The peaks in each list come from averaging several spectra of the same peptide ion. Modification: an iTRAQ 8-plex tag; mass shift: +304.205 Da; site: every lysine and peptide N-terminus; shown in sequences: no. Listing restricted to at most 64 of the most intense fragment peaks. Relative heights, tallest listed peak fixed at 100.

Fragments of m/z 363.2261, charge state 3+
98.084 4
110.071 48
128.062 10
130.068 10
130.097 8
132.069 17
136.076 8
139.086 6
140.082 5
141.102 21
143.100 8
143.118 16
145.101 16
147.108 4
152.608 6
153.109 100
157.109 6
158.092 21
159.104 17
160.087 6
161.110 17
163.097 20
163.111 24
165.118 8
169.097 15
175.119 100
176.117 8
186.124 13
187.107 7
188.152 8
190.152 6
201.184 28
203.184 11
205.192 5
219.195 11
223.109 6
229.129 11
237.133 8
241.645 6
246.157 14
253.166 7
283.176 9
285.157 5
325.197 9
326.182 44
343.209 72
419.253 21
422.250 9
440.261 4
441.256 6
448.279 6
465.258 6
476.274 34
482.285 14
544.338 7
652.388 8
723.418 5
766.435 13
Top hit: NGLRPAR
Posterior probability: 99%
Order taken from the database: L3-R4
Marked peaks: 175.119 is y1 | 246.157 is y2 | 343.209 is y3 | 419.253 is b1 | 476.274 is b2 | 157.109 is y1-18 | 158.092 is y1-17 | 229.129 is y2-17 | 325.197 is y3-18 | 326.182 is y3-17 | 482.285 is y4-17 | 241.645 is y4-17^2 | 652.388 is y6-17 | 448.279 is a2 | 544.338 is prec^2

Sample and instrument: The sample was obtained from Arabidopsis thaliana. Fragmentation by HCD.